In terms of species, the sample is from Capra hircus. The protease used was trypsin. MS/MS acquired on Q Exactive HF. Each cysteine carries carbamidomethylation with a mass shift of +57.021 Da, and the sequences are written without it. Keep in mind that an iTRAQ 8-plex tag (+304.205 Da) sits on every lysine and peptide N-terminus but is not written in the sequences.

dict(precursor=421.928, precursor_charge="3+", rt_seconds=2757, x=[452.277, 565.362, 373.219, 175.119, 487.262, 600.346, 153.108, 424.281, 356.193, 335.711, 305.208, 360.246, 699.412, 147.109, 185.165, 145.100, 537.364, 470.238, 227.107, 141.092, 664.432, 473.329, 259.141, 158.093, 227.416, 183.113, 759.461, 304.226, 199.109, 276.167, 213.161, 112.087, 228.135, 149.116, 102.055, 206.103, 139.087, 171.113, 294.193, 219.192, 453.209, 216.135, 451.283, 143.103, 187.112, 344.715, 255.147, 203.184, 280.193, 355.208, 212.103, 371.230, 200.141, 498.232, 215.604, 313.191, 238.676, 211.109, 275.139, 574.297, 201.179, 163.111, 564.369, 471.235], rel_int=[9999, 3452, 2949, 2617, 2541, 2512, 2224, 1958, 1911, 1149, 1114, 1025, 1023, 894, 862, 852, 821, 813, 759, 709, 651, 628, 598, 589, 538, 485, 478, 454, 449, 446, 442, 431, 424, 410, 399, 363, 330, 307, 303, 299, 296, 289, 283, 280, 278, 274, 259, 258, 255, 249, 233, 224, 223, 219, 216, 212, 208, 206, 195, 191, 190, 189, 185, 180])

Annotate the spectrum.
175.119 [y1+]; 276.167 [y2+]; 373.219 [y3+]; 187.112 [y3++]; 487.262 [y4+]; 600.346 [y5+]; 699.412 [y6+]; 452.277 [b1+]; 565.362 [b2+]; 664.432 [b3+]; 158.093 [y1-NH3+]; 259.141 [y2-NH3+]; 355.208 [y3-H2O+]; 356.193 [y3-NH3+]; 470.238 [y4-NH3+]; 424.281 [a1+]; 537.364 [a2+]; 171.113 [int. PT-CO]; 185.165 [int. IV-CO]; 199.109 [int. PT]; 200.141 [int. LN-CO]; 212.103 [int. NP]; 213.161 [int. IV]; 228.135 [int. LN]; 112.087 [R-NH3 immonium]

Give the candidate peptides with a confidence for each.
{"FIVLNPTR": "99%"}

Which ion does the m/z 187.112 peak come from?
m/z: 187.112 | Ion: y3++ | Description: the last 3 residues (PTR), charge 2+

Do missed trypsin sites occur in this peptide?
Zero missed sites.